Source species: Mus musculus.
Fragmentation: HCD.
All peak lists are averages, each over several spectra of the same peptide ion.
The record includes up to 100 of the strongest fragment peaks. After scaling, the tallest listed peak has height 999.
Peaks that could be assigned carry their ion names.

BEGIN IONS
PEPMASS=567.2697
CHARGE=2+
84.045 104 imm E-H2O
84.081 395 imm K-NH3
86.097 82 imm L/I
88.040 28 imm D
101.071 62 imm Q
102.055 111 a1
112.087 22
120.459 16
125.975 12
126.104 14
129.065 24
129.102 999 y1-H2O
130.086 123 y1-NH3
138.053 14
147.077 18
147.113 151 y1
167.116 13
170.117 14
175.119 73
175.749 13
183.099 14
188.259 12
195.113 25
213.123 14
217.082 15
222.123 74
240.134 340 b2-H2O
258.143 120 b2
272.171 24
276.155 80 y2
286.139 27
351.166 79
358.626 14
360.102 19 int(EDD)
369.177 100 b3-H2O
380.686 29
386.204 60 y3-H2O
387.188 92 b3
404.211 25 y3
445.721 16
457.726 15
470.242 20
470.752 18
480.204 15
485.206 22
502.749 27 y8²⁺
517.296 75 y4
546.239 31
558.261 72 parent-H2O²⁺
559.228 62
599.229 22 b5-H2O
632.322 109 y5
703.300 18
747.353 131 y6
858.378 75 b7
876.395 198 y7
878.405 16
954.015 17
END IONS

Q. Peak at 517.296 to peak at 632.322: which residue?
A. The match is aspartate (D): gap 115.026, residue mass 115.027.

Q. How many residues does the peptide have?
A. 9 amino acid residues.

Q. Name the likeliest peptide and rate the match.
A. EKEDDLQEK
Certainty: 99%

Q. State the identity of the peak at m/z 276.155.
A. The signal at m/z 276.155 is annotated y2: the last 2 residues (EK), charge 1+.

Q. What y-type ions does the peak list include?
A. y1, y2, y3, y4, y5, y6, y7 and y8.

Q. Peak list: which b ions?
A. b2, b3 and b7.

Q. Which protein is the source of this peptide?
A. A-kinase anchor protein 9 (Akap9, Q70FJ1), residues 740 to 748.